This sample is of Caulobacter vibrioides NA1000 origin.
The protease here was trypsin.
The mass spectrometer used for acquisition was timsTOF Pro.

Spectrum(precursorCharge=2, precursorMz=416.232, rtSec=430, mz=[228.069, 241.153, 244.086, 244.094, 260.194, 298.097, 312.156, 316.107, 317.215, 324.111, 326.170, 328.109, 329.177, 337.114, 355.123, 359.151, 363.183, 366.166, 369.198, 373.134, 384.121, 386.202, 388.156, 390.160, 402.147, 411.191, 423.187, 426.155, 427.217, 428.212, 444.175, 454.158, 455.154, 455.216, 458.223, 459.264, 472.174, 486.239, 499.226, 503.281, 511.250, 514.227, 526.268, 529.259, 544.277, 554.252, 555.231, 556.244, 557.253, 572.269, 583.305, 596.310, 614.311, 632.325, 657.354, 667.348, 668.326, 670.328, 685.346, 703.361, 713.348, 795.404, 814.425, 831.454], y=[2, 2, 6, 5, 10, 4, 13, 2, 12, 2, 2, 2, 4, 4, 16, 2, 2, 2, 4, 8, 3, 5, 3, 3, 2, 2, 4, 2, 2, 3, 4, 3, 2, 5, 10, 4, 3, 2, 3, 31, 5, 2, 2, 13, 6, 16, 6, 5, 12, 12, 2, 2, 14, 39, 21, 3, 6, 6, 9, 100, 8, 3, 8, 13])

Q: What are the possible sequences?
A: KAEGEGLK
How sure: almost certain

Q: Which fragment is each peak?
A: 244.09 (internal-GEG), 260.19 (y2), 312.16 (b3-NH3), 317.22 (y3), 329.18 (b3), 373.13 (internal-EGEG), 386.20 (b4), 503.28 (y5), 554.25 (b6-H2O), 555.23 (b6-NH3), 572.27 (b6), 614.31 (y6-H2O), 632.33 (y6), 657.35 (a7), 667.35 (b7-H2O), 668.33 (b7-NH3), 685.35 (b7), 703.36 (y7), 831.45 (prec)

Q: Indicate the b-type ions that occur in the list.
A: b3, b4, b6 and b7.

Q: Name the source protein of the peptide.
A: Ketol-acid reductoisomerase (NADP(+)) (ilvC, B8GXW2), residues 56 to 63.

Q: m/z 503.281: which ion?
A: The annotation at m/z 503.281 is y5, which stands for the last 5 residues (GEGLK), charge 1+.